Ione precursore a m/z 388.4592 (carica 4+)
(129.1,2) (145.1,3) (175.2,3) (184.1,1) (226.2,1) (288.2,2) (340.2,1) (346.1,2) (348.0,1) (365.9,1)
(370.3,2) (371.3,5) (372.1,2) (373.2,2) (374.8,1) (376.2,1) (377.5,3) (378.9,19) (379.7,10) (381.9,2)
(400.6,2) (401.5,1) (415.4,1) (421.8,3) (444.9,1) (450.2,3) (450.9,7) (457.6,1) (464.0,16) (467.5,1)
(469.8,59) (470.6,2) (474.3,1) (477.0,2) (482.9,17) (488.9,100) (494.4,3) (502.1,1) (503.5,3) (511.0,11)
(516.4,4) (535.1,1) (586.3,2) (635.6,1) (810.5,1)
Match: SGGSEKYTPKEVLR (confident, 99%)
Monoisotopic mass: 1549.8100 Da
Precursor error: -1.5 ppm
Matched intensity: 72%
Bonds covered: 8 of 13
Precursor neutral mass: 1549.808 Da
Stretches of unproven order: S4-E5, Y7-T8, P9-K10, E11-L13
Fragment matches:
mz,ion
145.1,b2
175.2,y1
371.3,y6++
378.9,y9+++
450.9,y11+++
469.8,y12+++
482.9,y13-H2O+++
488.9,y13+++
494.4,y8-H2O++
503.5,y8++
516.4,y4

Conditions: The sample comes from Magallana gigas. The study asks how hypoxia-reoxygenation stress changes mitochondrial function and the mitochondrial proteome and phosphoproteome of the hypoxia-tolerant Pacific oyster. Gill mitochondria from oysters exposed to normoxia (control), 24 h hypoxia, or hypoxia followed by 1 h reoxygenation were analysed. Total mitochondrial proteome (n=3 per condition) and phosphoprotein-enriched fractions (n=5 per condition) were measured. Recorded for this sample: material: gill mitochondria. The enzyme used for digestion was trypsin. Fragmentation technique: CID. Fragment tolerance: 0.5 m/z.